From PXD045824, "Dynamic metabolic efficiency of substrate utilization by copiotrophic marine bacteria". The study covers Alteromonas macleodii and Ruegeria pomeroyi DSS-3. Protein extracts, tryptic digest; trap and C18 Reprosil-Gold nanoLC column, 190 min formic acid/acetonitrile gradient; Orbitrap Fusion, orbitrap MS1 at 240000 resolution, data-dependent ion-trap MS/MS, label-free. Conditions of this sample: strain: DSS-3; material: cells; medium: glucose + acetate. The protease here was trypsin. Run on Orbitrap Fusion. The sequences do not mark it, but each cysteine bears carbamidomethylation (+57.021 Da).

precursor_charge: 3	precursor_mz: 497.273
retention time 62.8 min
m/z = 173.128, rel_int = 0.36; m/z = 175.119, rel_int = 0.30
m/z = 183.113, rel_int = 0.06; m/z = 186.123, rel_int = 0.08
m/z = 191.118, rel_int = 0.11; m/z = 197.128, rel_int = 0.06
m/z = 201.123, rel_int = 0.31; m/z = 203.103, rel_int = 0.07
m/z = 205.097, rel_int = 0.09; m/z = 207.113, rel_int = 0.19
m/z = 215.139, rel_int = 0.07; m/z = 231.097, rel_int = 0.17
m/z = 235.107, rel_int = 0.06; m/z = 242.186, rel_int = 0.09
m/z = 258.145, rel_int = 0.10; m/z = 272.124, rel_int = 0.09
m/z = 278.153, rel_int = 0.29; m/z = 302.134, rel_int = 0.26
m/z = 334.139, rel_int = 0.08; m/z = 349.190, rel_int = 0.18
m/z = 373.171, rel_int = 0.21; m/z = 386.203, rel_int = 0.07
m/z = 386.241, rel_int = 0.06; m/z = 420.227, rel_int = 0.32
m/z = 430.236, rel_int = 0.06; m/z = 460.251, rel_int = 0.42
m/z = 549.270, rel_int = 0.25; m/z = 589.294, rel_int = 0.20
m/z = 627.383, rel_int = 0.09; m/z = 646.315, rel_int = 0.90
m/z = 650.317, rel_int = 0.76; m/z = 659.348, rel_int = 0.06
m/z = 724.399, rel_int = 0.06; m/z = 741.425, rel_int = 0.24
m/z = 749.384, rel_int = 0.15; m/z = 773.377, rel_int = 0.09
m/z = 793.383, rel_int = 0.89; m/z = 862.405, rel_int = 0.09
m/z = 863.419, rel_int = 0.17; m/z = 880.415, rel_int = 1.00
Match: IKSGLQNVTEAAMK
How sure: very strong
Modified residues: none
Calculated monoisotopic mass: 1488.7970 Da
Intensity explained: 35%
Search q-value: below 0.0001
From protein: Chaperone protein DnaK (dnaK, Q5LWJ6)
Residues: 581-594
Neutral mass: 1488.797 Da
Interpreted peaks: 278.153: y2, 349.190: y3, 420.227: y4, 549.270: y5, 650.317: y6, 749.384: y7, 242.186: b2, 386.241: b4, 627.383: b6, 741.425: b7, 724.399: b7-NH3, 258.145: SGL internal, 272.124: EAA internal, 302.134: TEA internal, 373.171: TEAA internal, 386.203: SGLQ internal
Probably mixed in: ISFGEGVER/2 at m/z 497.25, with 175.119: y1, 201.123: b2, 460.251: y4, 589.294: y5, 646.315: y6, 793.383: y7, 880.415: y8